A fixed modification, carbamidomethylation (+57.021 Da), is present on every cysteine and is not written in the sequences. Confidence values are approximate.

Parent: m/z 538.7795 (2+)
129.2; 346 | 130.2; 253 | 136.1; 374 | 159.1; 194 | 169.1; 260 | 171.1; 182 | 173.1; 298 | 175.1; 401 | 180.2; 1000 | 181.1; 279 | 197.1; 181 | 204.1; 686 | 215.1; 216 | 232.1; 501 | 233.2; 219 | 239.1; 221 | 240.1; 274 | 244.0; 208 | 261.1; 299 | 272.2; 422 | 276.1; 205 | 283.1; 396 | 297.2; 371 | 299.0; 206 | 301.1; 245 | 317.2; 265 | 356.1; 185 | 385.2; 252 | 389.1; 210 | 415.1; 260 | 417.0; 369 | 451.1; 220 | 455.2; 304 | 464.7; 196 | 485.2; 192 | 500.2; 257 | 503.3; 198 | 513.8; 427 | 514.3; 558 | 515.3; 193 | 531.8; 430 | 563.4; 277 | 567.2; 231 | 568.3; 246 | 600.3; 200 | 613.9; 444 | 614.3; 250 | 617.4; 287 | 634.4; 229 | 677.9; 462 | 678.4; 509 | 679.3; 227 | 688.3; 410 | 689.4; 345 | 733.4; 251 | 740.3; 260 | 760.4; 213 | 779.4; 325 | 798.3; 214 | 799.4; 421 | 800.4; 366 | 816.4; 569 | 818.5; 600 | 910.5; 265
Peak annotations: 204.1 (y2); 317.2 (y3); 503.3 (y4); 617.4 (y5); 688.3 (y6); 816.4 (y7); 261.1 (b2); 389.1 (b3); 760.4 (b6); 600.3 (y5-NH3); 159.1 (immonium W)
Top candidate: LM(ox)QANWIGK
Certainty: high, 99%
Could also be: none
Chemical formula: C48H77N13O13S; Matched intensity: 17%; Cleavages seen: 6 of 8; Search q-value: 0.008; From protein: Leucine--tRNA ligase (leuS, Q114V5); Location: 219-227; Taxon: Trichodesmium erythraeum; Residues whose order the peaks leave open: L1-M2, G8-K9

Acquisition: Species of origin: Trichodesmium erythraeum IMS101. The sample: strain: IMS101. The digestion used trypsin. Tandem mass spectra were obtained on Orbitrap Fusion. Low-resolution MS/MS; allow 0.5 m/z on fragment masses.